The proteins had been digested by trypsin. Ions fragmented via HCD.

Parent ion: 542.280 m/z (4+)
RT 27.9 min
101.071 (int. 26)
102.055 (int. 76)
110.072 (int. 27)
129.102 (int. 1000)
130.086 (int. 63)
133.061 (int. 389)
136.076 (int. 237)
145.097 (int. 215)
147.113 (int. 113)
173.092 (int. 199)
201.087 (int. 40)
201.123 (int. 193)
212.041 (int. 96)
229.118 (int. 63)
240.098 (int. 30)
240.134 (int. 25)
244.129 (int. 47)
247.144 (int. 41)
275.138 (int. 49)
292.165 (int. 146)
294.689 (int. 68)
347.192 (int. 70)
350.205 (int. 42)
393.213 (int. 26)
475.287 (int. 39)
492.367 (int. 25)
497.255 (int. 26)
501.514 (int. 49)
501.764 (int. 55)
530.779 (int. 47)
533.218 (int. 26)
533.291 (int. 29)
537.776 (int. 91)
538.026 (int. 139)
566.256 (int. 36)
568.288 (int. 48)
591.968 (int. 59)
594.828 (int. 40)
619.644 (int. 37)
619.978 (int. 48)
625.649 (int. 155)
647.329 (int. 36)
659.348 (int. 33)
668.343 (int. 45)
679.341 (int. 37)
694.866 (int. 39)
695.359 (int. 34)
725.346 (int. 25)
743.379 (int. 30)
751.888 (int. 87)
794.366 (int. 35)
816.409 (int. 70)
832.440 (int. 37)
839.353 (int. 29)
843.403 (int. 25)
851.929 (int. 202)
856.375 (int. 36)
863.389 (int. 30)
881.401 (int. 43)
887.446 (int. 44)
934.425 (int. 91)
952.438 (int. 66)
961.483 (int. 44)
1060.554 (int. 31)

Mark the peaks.
147.113 [y1], 347.192 [y3], 475.287 [y4], 294.689 [y5++], 832.440 [y7], 961.483 [y8], 1060.554 [y9], 530.779 [y9++], 594.828 [y10++], 659.348 [y11++], 694.866 [y12++], 751.888 [y13++], 816.409 [y14++], 851.929 [y15++], 568.288 [y15+++], 887.446 [y16++], 591.968 [y16+++], 625.649 [y17+++], 668.343 [y18+++], 501.514 [y18++++], 292.165 [b2], 393.213 [b3], 725.346 [b13++], 129.102 [y1-H2O], 130.086 [y1-NH3], 350.205 [y6-H2O++], 743.379 [y13-NH3++], 275.138 [b2-NH3], 537.776 [precursor-H2O++++], 538.026 [precursor-NH3++++], 244.129 [int(TAA)], 102.055 [Imm-E], 136.076 [Imm-Y], 501.764 [y18++++ isotope]

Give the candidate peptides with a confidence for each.
YKTAAENAEKVEDELKAEK (prob. 99%)